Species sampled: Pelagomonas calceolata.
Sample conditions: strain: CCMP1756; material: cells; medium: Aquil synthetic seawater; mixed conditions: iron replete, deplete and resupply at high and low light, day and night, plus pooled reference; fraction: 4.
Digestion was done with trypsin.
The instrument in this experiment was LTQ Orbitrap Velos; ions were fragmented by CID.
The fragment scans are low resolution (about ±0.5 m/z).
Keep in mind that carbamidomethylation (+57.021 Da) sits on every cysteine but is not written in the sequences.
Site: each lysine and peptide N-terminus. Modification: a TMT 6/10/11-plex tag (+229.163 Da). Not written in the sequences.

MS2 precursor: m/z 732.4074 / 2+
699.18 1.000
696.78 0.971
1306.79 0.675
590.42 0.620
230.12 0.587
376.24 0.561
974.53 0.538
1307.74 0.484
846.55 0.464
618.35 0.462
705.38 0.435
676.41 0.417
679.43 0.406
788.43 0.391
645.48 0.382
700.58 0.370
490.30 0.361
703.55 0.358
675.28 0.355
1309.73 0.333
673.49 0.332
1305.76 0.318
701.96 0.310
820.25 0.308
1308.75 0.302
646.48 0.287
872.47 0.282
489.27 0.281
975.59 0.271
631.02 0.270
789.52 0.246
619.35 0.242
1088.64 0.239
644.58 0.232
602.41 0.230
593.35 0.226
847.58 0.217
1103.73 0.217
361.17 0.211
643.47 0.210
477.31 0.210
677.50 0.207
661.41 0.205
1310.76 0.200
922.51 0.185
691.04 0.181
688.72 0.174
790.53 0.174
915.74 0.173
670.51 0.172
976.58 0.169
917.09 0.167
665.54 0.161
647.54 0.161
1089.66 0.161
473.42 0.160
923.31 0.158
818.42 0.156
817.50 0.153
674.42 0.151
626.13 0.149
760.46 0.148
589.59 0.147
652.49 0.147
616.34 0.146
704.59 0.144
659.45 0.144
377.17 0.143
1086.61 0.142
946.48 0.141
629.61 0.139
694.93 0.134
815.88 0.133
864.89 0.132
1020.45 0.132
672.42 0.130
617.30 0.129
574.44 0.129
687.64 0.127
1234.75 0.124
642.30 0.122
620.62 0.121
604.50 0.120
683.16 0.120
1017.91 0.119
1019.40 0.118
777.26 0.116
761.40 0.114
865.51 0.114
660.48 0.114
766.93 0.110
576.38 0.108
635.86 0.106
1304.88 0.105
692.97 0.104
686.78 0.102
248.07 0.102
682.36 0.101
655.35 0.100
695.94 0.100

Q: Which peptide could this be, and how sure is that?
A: MQEGLWNK (very strong)

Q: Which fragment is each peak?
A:
376.24: y(1)
490.30: y(2)
676.41: y(3)
789.52: y(4)
846.55: y(5)
975.59: y(6)
1103.73: y(7)
361.17: b(1)
489.27: b(2)
618.35: b(3)
675.28: b(4)
788.43: b(5)
974.53: b(6)
1088.64: b(7)
1086.61: y(7)-NH3
590.42: a(3)
377.17: y(1) M+1
619.35: b(3) M+1
677.50: y(3) M+1
847.58: y(5) M+1
976.58: y(6) M+1
1089.66: b(7) M+1

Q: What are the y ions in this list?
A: y1, y2, y3, y4, y5, y6 and y7.